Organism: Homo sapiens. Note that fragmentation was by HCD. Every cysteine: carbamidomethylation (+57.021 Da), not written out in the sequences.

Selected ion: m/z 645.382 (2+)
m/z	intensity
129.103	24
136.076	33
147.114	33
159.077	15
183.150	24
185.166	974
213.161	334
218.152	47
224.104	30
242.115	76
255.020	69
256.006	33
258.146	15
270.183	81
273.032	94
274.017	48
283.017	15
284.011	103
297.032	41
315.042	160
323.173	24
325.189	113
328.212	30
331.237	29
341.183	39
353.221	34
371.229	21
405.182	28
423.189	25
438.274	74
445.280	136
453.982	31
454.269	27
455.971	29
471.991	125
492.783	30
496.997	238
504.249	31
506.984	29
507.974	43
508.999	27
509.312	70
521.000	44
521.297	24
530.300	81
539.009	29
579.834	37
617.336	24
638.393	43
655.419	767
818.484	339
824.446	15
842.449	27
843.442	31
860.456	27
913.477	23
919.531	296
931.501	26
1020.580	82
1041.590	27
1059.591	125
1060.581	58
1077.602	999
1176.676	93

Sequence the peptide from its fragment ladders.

The uncharged mass of the precursor at m/z 645.382 (2+) is 1288.749 Da.

We read the y series from the C-terminus, starting from water plus a proton (19.018):
y1 147.114: +128.096 = K
y2 218.152: +71.038 = A
y3 331.237: +113.085 = L/I
y4 445.280: +114.043 = N
y6 655.419: +210.139 = possibly L/I + P (order not shown)
y7 818.484: +163.065 = Y
y8 919.531: +101.047 = T
y9 1020.580: +101.049 = T
y10 1077.602: +57.022 = G
y11 1176.676: +99.074 = V
Remainder from the last y ion to MH+: 113.08 = L/I

b ladder, read from the N-terminal end, beginning with a proton (1.007):
b2 213.161: +212.154 = possibly L/I + V (order not shown)
b3 270.183: +57.022 = G
b4 371.229: +101.046 = T

Putting the steps together: LVGTTY[210.139]NLAK. This is not a full sequence. I and L are not distinguished.

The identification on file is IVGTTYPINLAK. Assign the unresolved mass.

210.139 Da is PI, whose residues add up to 210.137.
Its calculated mass is 1288.739 Da, and the precursor gives 1288.749.

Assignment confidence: 0.99
What each peak is:
147.114 → y1
218.152 → y2
331.237 → y3
445.280 → y4
655.419 → y6
328.212 → y6²⁺
818.484 → y7
919.531 → y8
1020.580 → y9
1077.602 → y10
1176.676 → y11
213.161 → b2
270.183 → b3
371.229 → b4
129.103 → y1-H2O
638.393 → y6-NH3
1059.591 → y10-H2O
1060.581 → y10-NH3
530.300 → y10-H2O²⁺
579.834 → y11-H2O²⁺
353.221 → b4-H2O
454.269 → b5-H2O
617.336 → b6-H2O
185.166 → a2
159.077 → internal GT
258.146 → internal VGT
325.189 → internal PIN
423.189 → internal GTTY
438.274 → internal PINL
509.312 → internal PINLA
136.076 → immonium Y